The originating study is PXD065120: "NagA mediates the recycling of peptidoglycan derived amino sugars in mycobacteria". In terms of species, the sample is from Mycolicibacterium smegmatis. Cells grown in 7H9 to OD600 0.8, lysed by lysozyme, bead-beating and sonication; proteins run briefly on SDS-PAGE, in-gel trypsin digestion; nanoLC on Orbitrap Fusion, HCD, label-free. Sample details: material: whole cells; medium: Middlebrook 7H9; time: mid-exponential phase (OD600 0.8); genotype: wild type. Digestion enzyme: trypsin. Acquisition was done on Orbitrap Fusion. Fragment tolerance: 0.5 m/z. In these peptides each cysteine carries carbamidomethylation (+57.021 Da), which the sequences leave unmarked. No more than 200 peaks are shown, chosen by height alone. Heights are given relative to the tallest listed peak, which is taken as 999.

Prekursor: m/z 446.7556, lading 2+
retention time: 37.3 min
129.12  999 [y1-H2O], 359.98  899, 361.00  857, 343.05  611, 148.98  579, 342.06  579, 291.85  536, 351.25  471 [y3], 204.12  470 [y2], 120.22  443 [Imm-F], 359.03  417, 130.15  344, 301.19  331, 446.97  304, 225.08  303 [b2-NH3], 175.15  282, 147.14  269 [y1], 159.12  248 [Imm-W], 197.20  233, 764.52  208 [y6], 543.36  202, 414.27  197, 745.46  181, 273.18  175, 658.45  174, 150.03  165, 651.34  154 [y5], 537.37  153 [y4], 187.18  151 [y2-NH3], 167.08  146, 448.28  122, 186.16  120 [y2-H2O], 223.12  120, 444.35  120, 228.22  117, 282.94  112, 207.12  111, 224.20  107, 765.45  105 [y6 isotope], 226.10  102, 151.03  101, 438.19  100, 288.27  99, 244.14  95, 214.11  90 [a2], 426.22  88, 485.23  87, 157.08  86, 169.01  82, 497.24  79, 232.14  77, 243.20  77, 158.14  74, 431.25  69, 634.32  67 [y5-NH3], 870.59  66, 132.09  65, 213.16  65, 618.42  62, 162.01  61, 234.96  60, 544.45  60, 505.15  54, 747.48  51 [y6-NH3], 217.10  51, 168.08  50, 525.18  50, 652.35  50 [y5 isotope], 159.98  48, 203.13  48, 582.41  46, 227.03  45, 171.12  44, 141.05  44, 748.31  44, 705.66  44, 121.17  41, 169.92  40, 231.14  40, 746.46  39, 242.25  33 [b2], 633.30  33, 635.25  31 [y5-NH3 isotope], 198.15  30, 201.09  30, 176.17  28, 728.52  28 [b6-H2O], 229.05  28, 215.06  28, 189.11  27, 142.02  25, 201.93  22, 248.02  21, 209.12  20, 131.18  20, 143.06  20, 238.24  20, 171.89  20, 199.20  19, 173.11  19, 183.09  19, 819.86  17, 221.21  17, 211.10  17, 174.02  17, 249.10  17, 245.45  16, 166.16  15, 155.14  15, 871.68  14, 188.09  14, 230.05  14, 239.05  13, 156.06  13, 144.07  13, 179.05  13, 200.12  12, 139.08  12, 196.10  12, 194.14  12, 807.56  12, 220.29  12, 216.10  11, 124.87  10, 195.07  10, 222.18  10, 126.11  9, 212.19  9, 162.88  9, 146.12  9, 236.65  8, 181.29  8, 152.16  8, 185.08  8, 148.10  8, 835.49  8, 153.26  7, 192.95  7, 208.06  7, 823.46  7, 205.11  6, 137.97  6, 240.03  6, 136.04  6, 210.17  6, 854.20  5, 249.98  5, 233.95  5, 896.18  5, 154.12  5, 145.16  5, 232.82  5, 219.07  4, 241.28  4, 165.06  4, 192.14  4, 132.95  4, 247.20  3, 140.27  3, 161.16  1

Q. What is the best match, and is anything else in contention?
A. KLNWFGK - firm, 99%